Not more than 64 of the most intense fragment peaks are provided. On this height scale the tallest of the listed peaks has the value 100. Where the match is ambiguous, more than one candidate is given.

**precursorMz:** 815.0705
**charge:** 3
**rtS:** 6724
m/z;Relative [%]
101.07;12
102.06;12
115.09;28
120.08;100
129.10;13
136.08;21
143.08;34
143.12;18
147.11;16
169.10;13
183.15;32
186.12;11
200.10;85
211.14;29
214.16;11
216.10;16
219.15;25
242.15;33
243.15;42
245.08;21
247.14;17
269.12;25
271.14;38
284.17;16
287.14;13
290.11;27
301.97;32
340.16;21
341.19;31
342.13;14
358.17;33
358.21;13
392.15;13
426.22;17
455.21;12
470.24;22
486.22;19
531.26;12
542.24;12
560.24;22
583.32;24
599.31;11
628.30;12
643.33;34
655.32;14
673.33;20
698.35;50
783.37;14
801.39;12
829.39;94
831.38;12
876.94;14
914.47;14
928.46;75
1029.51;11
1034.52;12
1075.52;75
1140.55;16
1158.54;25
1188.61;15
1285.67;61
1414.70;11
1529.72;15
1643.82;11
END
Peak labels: {"y1 +K": 147.11, "y2 +H": 284.17, "y3 +G": 341.19, "y4 +E": 470.24, "y5 +L": 583.32, "y6 +D": 698.35, "y7 +M": 829.39, "y8 +V": 928.46, "y9 +F": 1075.52, "y10 +L": 1188.61, "y11 +P": 1285.67, "y11^2": 643.33, "y12 +E": 1414.70, "y13 +D": 1529.72, "b2 +AA": 143.08, "b3 +G": 200.10, "b4 +A": 271.14, "b5 +S": 358.17, "b6 +W(+15.99)": 560.24, "b7 +I": 673.33, "b8 +Q": 801.39, "b9 +L": 914.47, "b10 +D": 1029.51, "b11 +E": 1158.54, "y1-18": 129.10, "y15-18^2": 876.94, "y17-18^2": 1034.52, "b5-18": 340.16, "b6-18": 542.24, "b7-18": 655.32, "b8-18": 783.37, "a2": 115.09, "a4": 243.15, "internal PL-28": 183.15, "internal PL": 211.14, "internal IQ-28": 214.16, "internal GAS": 216.10, "internal FV-28": 219.15, "internal IQ": 242.15, "internal DE": 245.08, "internal FV": 247.14, "internal AGAS": 287.14, "internal SW(+15.99)": 290.11, "internal DEP": 342.13, "internal PLF": 358.21, "internal LDEP": 455.21, "internal QLDE": 486.22, "internal SW(+15.99)IQ": 531.26, "Q immonium": 101.07, "E immonium": 102.06, "F immonium": 120.08}
Match: AAGASW(+15.99)IQLDEPLFVMDLEGHK (prob. 0.99)
Molecular formula: C110H167N27O34S; Monoisotopic mass: 2442.1889 Da; Precursor mass error: +0.3 ppm; Matched intensity: 87%; Bond coverage: 20 of 21; Stretches of unproven order: none

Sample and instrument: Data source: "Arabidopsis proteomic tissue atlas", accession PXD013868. Sample organism: Arabidopsis thaliana. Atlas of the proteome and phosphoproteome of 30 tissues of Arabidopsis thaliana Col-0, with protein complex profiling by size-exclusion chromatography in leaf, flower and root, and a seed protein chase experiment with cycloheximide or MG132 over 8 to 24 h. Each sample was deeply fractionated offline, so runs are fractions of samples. Recorded for this sample: strain: Columbia-0; genotype: wild type. For digestion, trypsin was used. For these measurements the instrument was Q Exactive HF and fragmentation was done by HCD.